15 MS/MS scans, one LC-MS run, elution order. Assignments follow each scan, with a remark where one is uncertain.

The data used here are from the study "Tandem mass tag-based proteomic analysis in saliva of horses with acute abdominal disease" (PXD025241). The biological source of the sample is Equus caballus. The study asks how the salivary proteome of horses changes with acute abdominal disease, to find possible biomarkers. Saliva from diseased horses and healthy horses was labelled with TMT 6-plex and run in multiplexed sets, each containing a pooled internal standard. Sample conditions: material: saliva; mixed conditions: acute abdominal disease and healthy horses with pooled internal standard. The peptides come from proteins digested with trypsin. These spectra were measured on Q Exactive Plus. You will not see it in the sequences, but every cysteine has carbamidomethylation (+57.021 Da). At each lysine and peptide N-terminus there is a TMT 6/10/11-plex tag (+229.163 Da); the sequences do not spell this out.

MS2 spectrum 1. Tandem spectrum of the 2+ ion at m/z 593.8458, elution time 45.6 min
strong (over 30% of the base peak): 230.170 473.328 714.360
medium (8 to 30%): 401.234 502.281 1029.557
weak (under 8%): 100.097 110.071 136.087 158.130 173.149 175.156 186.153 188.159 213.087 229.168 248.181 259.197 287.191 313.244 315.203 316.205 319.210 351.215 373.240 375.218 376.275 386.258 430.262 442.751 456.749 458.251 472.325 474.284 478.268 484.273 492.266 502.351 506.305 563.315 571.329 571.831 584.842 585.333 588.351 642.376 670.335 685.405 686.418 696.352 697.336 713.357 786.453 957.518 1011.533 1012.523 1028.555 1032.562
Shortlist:
1) GNTPDPK, 99%
Fragment assignments:
213.087: internal PD
230.170: whole tag
259.197: a1
287.191: b1
373.240: a2
376.275: y1
401.234: b2
473.328: y2
474.284: a3
484.273: b3-H2O
502.281: b3
571.329: y3-NH3
584.842: prec-H2O²⁺
585.333: prec-NH3²⁺
588.351: y3
685.405: y4
696.352: b5-H2O
697.336: b5-NH3
714.360: b5
786.453: y5

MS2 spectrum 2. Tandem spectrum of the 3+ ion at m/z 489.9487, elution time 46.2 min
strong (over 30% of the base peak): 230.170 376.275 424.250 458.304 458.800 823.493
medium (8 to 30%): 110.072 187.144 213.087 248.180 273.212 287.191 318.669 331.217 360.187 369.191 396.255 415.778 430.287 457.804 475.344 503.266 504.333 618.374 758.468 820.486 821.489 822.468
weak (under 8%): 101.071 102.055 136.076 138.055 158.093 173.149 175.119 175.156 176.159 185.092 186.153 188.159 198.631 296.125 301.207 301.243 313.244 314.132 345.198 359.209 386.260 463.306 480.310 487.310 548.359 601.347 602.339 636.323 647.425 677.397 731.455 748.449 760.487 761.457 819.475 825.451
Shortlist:
1) GHPDTLNQK, 99%
Fragment assignments:
101.071: imm. Q
110.072: imm. H
230.170: whole tag
287.191: b1
296.125: internal PDT-H2O
314.132: internal PDT
318.669: b4²⁺
360.187: b5-H2O²⁺
369.191: b5²⁺
376.275: y1
396.255: a2
424.250: b2
487.310: y2-NH3
504.333: y2
601.347: y3-NH3
618.374: y3
636.323: b4
731.455: y4

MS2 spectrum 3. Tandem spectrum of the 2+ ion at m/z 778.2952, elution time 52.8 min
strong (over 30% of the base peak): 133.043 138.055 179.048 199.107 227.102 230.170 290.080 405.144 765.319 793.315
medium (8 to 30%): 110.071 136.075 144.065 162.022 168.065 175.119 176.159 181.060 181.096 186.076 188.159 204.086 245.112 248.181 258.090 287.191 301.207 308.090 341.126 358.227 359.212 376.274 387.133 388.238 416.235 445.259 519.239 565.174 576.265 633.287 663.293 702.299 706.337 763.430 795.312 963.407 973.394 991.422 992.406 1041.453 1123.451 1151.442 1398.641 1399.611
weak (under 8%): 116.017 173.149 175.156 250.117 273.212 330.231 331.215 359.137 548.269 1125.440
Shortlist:
1) ECGGCPTCPEC, 99%
Fragment assignments:
133.043: imm. C(cam)
179.048: y1
230.170: whole tag
290.080: y2-H2O
308.090: y2
331.215: a1
341.126: internal CPT-H2O
359.137: internal CPT
359.212: b1
387.133: y3-H2O
405.144: y3
519.239: b2
548.269: a3
565.174: y4
576.265: b3
633.287: b4
765.319: a5
793.315: b5
991.422: b7
1123.451: a8
1151.442: b8

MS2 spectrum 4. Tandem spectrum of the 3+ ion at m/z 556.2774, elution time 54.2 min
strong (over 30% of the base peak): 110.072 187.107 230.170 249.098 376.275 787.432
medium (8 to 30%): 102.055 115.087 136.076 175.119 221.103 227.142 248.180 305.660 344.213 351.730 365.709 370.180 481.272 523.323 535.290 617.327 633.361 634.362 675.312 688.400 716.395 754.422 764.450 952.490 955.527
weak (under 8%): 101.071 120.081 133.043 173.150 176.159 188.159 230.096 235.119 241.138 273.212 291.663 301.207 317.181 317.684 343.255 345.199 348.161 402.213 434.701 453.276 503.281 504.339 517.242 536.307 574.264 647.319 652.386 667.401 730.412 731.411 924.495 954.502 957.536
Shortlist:
1) NHEEEM[+15.9949]KEF, 55%
Fragment assignments:
102.055: imm. E
110.072: imm. H
120.081: imm. F
230.170: whole tag
241.138: b2²⁺
305.660: b3²⁺
344.213: b1
370.180: b4²⁺
434.701: b5²⁺
453.276: a2
481.272: b2
652.386: y3

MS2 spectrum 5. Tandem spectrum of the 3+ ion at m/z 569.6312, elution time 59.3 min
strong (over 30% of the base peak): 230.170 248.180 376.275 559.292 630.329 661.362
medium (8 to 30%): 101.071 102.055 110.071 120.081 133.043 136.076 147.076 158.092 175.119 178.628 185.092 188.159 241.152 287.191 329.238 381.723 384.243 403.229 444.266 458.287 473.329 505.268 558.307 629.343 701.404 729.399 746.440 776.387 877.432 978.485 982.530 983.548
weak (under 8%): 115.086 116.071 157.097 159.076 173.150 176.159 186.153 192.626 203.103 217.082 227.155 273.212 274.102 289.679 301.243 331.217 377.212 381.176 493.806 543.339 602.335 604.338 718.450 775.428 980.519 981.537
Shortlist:
1) VN[+0.9840]DAVTTDGVQTTR, 99%
Fragment assignments:
101.071: imm. Q
158.092: y1-NH3
175.119: y1
230.170: whole tag
274.102: internal TDG
301.243: a1
329.238: b1
377.212: y3
444.266: b2
505.268: y4
559.292: b3
602.335: a4
604.338: y5
630.329: b4
661.362: y6
701.404: a5
729.399: b5
776.387: y7
877.432: y8
978.485: y9

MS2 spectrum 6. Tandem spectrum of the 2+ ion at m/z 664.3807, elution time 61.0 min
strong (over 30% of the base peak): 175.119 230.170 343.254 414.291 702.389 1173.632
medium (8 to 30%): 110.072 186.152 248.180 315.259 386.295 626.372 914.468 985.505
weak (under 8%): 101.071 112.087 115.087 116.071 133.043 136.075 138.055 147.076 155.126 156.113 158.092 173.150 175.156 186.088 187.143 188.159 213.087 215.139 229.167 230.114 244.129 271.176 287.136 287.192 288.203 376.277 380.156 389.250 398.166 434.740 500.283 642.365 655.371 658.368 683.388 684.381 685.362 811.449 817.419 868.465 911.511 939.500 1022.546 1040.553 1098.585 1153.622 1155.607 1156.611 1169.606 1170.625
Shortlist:
1) LAPDGQGATLR, 99%
Fragment assignments:
101.071: imm. Q
112.087: imm. R-NH3
158.092: y1-NH3
175.119: y1
186.088: internal GQ
187.143: internal TL-CO
213.087: internal PD
215.139: internal TL
230.114: internal GAT
230.170: whole tag
271.176: y2-NH3
288.203: y2
315.259: a1
343.254: b1
386.295: a2
389.250: y3
398.166: internal PDGQ
414.291: b2
500.283: y5-NH3
626.372: b4
655.371: prec-H2O²⁺
683.388: b5
684.381: y7-H2O
685.362: y7-NH3
702.389: y7
811.449: b6
817.419: y8
868.465: b7
911.511: a8
914.468: y9
939.500: b8
985.505: y10
1022.546: b9-H2O
1040.553: b9

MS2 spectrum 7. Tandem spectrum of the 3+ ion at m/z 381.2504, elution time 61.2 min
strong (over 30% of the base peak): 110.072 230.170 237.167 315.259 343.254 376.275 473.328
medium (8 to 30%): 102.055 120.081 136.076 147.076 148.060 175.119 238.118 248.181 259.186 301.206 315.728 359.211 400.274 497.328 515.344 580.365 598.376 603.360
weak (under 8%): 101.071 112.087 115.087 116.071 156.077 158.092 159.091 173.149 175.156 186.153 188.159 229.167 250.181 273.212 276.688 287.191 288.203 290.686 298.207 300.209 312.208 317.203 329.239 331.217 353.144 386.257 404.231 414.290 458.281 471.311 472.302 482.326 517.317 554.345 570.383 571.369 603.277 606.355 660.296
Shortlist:
1) IPGTAPK, 90%
2) LPGTAPK, 5%
Fragment assignments for the first candidate:
230.170: whole tag
237.167: y2²⁺
315.259: a1
343.254: b1
376.275: y1
473.328: y2
497.328: b3
570.383: a4
571.369: prec²⁺
580.365: b4-H2O
598.376: b4

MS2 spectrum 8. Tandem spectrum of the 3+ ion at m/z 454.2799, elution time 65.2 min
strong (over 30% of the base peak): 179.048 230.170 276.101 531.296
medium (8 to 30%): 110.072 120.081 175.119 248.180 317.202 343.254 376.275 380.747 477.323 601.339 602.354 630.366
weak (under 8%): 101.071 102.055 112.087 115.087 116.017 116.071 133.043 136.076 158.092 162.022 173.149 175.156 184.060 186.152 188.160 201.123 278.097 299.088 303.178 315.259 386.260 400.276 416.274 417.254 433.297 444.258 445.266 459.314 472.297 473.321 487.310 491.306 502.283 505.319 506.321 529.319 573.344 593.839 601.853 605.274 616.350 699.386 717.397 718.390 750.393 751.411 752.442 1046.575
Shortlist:
1) IEELRDK, 65%
Fragment assignments:
102.055: imm. E
112.087: imm. R-NH3
230.170: whole tag
315.259: a1
343.254: b1
376.275: y1
380.747: y4²⁺
445.266: y5²⁺
472.297: b2
491.306: y2
573.344: a3
601.339: b3

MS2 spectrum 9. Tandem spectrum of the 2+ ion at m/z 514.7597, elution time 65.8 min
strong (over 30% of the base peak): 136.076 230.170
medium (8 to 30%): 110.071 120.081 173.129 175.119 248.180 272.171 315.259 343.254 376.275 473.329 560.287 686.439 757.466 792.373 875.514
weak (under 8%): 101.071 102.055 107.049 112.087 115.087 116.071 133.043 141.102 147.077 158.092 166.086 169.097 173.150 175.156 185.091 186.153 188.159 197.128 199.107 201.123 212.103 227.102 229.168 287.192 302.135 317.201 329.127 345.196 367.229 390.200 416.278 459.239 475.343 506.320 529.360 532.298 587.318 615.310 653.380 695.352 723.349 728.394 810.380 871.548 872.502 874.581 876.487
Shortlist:
1) DNTYSLS, 55%
Fragment assignments:
136.076: imm. Y
201.123: y2-H2O
230.170: whole tag
317.201: a1
345.196: b1
459.239: b2
560.287: b3
695.352: a4
723.349: b4
792.373: b5-H2O
810.380: b5

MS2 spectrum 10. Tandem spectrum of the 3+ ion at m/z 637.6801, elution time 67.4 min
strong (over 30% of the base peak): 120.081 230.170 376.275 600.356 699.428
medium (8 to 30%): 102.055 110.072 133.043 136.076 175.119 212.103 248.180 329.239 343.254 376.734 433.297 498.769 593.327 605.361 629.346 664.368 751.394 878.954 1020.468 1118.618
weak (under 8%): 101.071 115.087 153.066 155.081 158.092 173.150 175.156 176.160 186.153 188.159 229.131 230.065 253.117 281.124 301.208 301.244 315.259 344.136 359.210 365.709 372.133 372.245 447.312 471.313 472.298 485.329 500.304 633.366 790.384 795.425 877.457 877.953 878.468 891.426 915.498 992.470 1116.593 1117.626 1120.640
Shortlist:
1) LQLESDEDGKYR, 55%
Fragment assignments:
101.071: imm. Q
102.055: imm. E
136.076: imm. Y
158.092: y1-NH3
175.119: y1
230.170: whole tag
315.259: a1
343.254: b1
376.734: y4²⁺
471.313: b2
498.769: y6²⁺
915.498: b6

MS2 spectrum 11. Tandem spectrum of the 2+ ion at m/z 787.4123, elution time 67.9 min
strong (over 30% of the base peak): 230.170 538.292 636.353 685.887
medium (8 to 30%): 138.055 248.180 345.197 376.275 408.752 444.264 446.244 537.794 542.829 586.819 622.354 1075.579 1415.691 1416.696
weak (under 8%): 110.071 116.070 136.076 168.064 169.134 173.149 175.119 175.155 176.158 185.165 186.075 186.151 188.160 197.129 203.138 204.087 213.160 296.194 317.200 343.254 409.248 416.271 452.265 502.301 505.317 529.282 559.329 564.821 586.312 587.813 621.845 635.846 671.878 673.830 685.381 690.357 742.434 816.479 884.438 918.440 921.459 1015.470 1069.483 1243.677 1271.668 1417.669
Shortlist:
1) SEIMYTDEK, 70%
Fragment assignments:
136.076: imm. Y
230.170: whole tag
317.200: b1
376.275: y1
446.244: b2
505.317: y2
559.329: b3
690.357: b4

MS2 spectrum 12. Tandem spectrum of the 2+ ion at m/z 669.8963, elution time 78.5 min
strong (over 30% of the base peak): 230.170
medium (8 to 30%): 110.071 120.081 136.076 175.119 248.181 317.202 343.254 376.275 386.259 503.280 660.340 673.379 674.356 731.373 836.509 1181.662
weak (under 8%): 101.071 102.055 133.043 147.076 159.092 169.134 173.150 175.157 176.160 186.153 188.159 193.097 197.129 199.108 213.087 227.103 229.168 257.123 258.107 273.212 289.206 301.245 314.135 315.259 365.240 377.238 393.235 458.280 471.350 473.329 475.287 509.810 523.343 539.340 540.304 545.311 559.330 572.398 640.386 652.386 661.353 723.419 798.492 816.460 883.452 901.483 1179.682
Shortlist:
1) SWPVTYK, 98%
Fragment assignments:
136.076: imm. Y
159.092: imm. W
230.170: whole tag
289.206: a1
317.202: b1
376.275: y1
475.287: a2
503.280: b2
539.340: y2
640.386: y3
836.509: y5

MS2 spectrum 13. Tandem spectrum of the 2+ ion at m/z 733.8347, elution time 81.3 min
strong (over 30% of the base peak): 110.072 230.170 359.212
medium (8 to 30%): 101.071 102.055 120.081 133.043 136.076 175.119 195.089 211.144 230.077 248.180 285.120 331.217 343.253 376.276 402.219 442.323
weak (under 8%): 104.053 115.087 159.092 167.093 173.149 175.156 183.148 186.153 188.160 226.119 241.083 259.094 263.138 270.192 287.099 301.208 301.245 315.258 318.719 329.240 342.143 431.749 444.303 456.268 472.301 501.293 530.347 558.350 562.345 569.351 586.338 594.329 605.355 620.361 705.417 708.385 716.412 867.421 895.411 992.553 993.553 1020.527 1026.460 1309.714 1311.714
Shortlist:
1) GDVFSCMVGHE, 70%
Fragment assignments:
102.055: imm. E
104.053: imm. M
110.072: imm. H
120.081: imm. F
133.043: imm. C(cam)
230.170: whole tag
285.120: y2
342.143: y3
402.219: b2
501.293: b3
867.421: a6
895.411: b6
1026.460: b7

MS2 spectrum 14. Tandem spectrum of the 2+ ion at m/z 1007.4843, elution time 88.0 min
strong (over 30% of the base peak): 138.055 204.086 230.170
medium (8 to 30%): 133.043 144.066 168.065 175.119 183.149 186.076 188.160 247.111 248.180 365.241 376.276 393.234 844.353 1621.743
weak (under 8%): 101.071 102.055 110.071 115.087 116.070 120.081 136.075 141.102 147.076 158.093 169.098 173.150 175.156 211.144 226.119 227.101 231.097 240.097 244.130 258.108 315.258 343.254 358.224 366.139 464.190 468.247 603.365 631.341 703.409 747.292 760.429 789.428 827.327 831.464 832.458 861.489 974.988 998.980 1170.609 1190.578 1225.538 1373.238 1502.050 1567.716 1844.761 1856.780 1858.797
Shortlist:
1) YPLGEAFYPGPECER, 70%
Fragment assignments:
102.055: imm. E
120.081: imm. F
133.043: imm. C(cam)
136.075: imm. Y
158.093: y1-NH3
175.119: y1
230.170: whole tag
240.097: internal GEA-H2O
258.108: internal GEA
365.241: a1
393.234: b1
464.190: y3
468.247: internal PLGEA
603.365: b3
789.428: b5
827.327: y7-NH3
844.353: y7
998.980: prec-NH3²⁺
1170.609: b8
1225.538: y10
1621.743: y14

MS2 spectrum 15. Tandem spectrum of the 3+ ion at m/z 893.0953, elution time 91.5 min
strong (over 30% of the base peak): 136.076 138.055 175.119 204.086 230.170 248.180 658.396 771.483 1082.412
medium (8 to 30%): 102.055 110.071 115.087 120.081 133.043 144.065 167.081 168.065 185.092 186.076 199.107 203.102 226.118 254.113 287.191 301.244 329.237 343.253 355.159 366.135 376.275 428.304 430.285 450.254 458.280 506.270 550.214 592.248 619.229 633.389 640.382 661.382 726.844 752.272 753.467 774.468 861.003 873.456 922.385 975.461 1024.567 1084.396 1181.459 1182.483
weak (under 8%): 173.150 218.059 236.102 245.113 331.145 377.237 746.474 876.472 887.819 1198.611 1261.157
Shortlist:
1) VEVTLP[+15.9949]SSYDSAVCGLCGNMDR via the M+2 peak, 50%
Fragment assignments:
102.055: imm. E
133.043: imm. C(cam)
136.076: imm. Y
175.119: y1
230.170: whole tag
301.244: a1
329.237: b1
331.145: internal AVC
430.285: a2
458.280: b2
592.248: y5
640.382: b4-H2O
658.396: b4
752.272: y6
753.467: b5-H2O
771.483: b5
922.385: y8
1082.412: y9